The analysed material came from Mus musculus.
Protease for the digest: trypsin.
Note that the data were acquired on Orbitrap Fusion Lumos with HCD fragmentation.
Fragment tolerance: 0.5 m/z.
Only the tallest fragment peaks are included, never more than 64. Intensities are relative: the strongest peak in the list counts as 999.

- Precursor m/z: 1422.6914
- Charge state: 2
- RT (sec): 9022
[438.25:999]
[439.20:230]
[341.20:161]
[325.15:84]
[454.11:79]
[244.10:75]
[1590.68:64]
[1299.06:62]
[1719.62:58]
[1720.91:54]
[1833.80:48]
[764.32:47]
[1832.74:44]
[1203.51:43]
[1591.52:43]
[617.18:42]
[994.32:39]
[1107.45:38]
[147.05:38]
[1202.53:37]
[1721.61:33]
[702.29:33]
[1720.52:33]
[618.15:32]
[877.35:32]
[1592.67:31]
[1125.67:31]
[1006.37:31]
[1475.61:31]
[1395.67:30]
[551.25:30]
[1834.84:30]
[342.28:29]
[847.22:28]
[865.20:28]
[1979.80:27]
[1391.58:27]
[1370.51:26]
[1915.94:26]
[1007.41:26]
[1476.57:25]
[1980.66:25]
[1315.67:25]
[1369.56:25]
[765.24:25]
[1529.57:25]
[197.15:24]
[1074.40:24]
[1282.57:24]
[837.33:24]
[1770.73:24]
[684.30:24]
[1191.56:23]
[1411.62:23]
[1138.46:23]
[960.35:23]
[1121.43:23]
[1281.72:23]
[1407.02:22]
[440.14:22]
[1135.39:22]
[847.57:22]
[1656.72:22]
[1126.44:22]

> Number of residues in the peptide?
The peptide is 23 residues long.

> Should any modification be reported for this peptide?
Yes, namely carbamidomethylation on C12 and oxidation on M15.

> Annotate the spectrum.
ion	m/z
y1	147.05
y2	244.10
y3	341.20
y4	438.25
y5	551.25
y9	1074.40
y10	1202.53
y11	1315.67
y12	1475.61
y13	1590.68
y14	1719.62
y15	1832.74
y16	1979.80
b6	702.29
b11	1369.56
b12	1529.57
b14	1770.73
b6-18	684.30
b7-18	847.22
b8-18	994.32
b9-18	1107.45
a7	837.33
y4 M+1	439.20
b11 M+1	1370.51
y12 M+1	1476.57
y13 M+1	1591.52
y14 M+1	1720.52
y15 M+1	1833.80
y16 M+1	1980.66

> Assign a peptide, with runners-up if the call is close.
TFPVQEYFLEDC[+57.0215]IQM[+15.9949]TQFIPPPK
Confidence: near certain, 99%

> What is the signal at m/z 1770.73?
mz=1770.73; ion=b14; description=the first 14 residues (TFPVQEYFLEDCIQ), charge 1+

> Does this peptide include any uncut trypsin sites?
No, none.